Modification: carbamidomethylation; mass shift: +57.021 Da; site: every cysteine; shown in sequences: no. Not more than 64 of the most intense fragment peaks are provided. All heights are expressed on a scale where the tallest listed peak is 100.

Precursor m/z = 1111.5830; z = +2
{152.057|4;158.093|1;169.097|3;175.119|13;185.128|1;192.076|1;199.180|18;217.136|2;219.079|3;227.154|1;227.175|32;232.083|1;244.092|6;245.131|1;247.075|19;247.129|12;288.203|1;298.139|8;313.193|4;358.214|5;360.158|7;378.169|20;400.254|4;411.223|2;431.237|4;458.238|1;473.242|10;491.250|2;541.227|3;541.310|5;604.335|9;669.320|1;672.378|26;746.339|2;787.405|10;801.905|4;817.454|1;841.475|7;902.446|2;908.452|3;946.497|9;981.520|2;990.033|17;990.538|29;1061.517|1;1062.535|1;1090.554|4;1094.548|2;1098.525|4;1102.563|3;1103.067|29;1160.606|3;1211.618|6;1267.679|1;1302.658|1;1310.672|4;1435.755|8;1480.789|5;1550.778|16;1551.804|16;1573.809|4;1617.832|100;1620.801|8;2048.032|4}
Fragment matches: 175.119 = y1 +R | 431.237 = y4 +GAQ | 672.378 = y6 +LQ | 787.405 = y7 +D | 902.446 = y8 +D | 841.475 = y16++ | 990.033 = y19++ +PAE | 244.092 = b2 +NE | 541.227 = b5 +PAE | 1435.755 = b14 | 1550.778 = b15 +D | 2048.032 = b20 | 158.093 = y1-NH3 | 1098.525 = y10-NH3 | 1211.618 = y11-NH3 | 1310.672 = y12-NH3 | 1480.789 = y14-NH3 | 1551.804 = y15-NH3 | 981.520 = y19-NH3++ | 1102.563 = prec-H2O++ | 1103.067 = prec-NH3++ | 298.139 = int(EPA) | 411.223 = int(PAEI) | 990.538 = y19++ M+1
Best hit: NEPAEIAGLVLGRDDLQGAQR
P(correct): 90%
Other contenders: none
PTMs: none
Mass error: +2.9 ppm
Matched intensity: 41%
Protein match: Polysaccharide biosynthesis/export protein (SPO1756, Q5LSL1)
Protein's organism: Ruegeria pomeroyi
Neutral mass: 2221.151 Da
Residues whose order the peaks leave open: N1-E2, P3-E5, I6-R13, L16-Q17, G18-Q20

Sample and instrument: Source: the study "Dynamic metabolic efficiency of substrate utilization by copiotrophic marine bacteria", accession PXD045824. The study's record names Alteromonas macleodii and Ruegeria pomeroyi DSS-3. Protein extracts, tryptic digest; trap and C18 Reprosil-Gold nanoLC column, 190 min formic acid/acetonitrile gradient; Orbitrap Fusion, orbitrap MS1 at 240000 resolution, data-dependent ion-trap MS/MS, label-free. Proteins were subjected to digestion with trypsin. These spectra were measured on Orbitrap Fusion.